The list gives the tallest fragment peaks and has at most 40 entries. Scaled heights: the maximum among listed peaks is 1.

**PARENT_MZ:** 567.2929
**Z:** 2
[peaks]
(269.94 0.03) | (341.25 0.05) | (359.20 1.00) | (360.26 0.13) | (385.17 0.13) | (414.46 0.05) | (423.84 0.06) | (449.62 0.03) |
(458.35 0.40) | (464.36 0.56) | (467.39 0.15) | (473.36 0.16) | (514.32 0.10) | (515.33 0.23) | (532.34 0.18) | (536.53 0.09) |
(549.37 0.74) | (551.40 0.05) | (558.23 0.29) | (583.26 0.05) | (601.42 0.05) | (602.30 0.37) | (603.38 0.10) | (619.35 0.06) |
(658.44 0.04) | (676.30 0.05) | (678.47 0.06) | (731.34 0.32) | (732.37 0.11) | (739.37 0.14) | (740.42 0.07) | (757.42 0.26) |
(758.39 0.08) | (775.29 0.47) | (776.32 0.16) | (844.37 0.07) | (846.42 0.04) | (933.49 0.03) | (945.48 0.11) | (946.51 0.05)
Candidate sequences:
* TKENEELTR(+14.02), 80%
* TKENEE(+14.02)LTR, 5%
Taxon: Homo sapiens
Observed mass: 1132.571 Da
What each peak is, taking the likeliest candidate:
| m/z | ion |
|---|---|
| 532.34 | y(4) |
| 775.29 | y(6) |
| 359.20 | b(3) |
| 602.30 | b(5) |
| 731.34 | b(6) |
| 844.37 | b(7) |
| 945.48 | b(8) |
| 514.32 | y(4)-H2O |
| 515.33 | y(4)-NH3 |
| 757.42 | y(6)-H2O |
| 341.25 | b(3)-H2O |
| 473.36 | b(4) or b(8)++ |
| 558.23 | parent-H2O++ |
| 360.26 | b(3) iso1 |
| 603.38 | b(5) iso1 |
| 732.37 | b(6) iso1 |
| 776.32 | y(6) iso1 |
| 946.51 | b(8) iso1 |

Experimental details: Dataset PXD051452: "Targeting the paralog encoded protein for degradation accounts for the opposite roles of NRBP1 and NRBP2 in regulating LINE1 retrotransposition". The sample analysed here came from Homo sapiens. Sample conditions: strain: MCF-7; material: cells; extract: immunoprecipitate, in-gel trypsin digest. Cleaved with trypsin. Fragment m/z values are accurate only to about 0.5.